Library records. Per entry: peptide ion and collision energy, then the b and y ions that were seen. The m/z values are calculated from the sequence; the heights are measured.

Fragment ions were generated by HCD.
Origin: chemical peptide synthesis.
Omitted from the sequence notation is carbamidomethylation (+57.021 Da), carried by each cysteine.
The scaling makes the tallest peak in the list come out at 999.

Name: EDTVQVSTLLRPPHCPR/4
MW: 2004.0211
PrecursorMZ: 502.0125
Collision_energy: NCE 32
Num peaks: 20
175.119 50 y1
245.077 50 b2
272.172 40 y2
346.124 50 b3
382.187 90 y6++
382.550 40 y9+++
416.233 30 y10+++
432.202 40 y3
445.193 20 b4
445.243 40 y11+++
460.238 100 y7++
516.780 470 y8++
569.261 20 y4
573.322 420 y9++
623.846 509 y10++
666.314 10 y5
667.362 999 y11++
716.896 270 y12++
763.367 160 y6
780.925 120 y13++

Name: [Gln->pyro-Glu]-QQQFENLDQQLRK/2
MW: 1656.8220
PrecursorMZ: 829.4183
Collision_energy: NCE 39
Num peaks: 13
147.113 40 y1
240.098 839 b2
303.214 140 y2
368.156 999 b3
450.767 10 y7++
515.225 90 b4
644.267 10 b5
672.415 340 y5
787.442 180 y6
900.526 100 y7
1014.569 170 y8
1143.612 130 y9
1290.680 70 y10

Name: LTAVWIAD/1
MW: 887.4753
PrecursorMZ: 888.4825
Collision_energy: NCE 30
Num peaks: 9
205.082 40 y2
215.139 170 b2
286.176 250 b3
318.166 100 y3
385.245 709 b4
504.245 190 y4
571.324 999 b5
684.408 350 b6
755.445 90 b7

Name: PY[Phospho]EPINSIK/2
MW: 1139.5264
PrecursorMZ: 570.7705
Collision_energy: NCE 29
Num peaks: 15
147.113 789 y1
260.197 280 y2
341.090 669 b2
347.229 220 y3
461.272 250 y4
470.132 999 b3
567.185 160 b4
574.356 30 y5
671.409 719 y6
680.269 699 b5
794.312 470 b6
800.451 460 y7
881.344 599 b7
994.428 80 b8
1043.481 440 y8

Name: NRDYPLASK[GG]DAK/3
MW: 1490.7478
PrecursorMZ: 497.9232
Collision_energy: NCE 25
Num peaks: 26
147.113 30 y1
218.150 140 y2
275.124 50 b4++
323.651 619 b5++
331.677 70 y5++
333.177 40 y3
367.196 110 y6++
380.193 110 b6++
386.178 50 b3
415.711 120 b7++
459.227 20 b8++
472.264 80 y8++
549.242 999 b4
553.796 10 y9++
575.315 100 y4
637.810 100 b10++
646.294 20 b5
662.347 529 y5
673.328 10 b11++
689.360 90 y11++
733.384 899 y6
759.378 330 b6
830.416 120 b7
846.468 150 y7
917.448 20 b8
943.521 20 y8

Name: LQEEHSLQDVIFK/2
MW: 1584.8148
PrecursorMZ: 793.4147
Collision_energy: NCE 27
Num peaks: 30
147.113 250 y1
242.150 410 b2
294.181 999 y2
371.193 180 b3
407.265 320 y3
500.235 110 b4
506.334 350 y4
540.751 380 b9++
543.801 150 y9++
590.286 270 b10++
608.322 90 y10++
621.361 110 y5
637.294 250 b5
646.828 70 b11++
672.843 460 y11++
720.362 20 b12++
724.326 170 b6
736.873 270 y12++
749.419 150 y6
837.410 140 b7
862.503 160 y7
949.535 400 y8
965.469 100 b8
1080.496 390 b9
1086.594 360 y9
1179.564 450 b10
1215.637 170 y10
1292.648 490 b11
1344.679 300 y11
1439.717 140 b12

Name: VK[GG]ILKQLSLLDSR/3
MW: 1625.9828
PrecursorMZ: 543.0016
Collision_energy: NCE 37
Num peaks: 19
175.119 100 y1
262.151 999 y2
342.214 110 b2
377.178 240 y3
455.298 150 b3
469.313 90 b7++
490.262 370 y4
530.311 80 y9++
568.382 150 b4
603.346 340 y5
643.396 50 y11++
690.378 829 y6
696.477 60 b5
764.464 50 y12++
803.462 420 y7
824.535 80 b6
931.521 230 y8
1059.616 110 y9
1172.700 50 y10